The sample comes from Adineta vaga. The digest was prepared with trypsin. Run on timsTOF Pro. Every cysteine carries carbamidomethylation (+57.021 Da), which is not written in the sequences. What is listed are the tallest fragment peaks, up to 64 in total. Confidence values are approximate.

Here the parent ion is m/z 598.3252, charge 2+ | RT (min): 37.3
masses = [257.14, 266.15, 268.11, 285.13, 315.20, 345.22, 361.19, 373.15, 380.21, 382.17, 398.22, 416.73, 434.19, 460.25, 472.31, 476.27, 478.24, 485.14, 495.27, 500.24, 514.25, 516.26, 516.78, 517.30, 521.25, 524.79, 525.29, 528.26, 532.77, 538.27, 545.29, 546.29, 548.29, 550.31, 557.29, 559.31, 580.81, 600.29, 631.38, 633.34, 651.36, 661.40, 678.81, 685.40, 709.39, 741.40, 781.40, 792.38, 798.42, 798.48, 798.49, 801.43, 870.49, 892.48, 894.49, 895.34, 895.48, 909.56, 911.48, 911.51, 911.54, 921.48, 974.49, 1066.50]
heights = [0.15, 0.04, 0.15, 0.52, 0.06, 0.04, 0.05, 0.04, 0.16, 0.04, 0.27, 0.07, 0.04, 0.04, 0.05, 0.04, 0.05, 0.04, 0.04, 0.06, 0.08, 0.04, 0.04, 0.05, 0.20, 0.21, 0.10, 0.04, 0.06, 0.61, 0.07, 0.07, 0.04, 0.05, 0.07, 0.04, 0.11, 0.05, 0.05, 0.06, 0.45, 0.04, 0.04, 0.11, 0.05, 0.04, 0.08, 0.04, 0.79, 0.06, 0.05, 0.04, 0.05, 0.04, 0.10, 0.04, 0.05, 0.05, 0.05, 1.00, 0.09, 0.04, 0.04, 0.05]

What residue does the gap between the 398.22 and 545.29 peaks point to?
The match is phenylalanine (F): gap 147.07, residue mass 147.07.

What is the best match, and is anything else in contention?
1) FHLFLPHER	99%

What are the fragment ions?
a2 = 257.14, b2 = 285.13, b3-H2O = 380.21, b3 = 398.22, a4 = 517.30, y4-NH3 = 521.25, y8(2+) = 524.79, y4 = 538.27, b4 = 545.29, y5 = 651.36, y6-NH3 = 781.40, y6 = 798.42, b7 = 892.48, y7-NH3 = 894.49, y7 = 911.51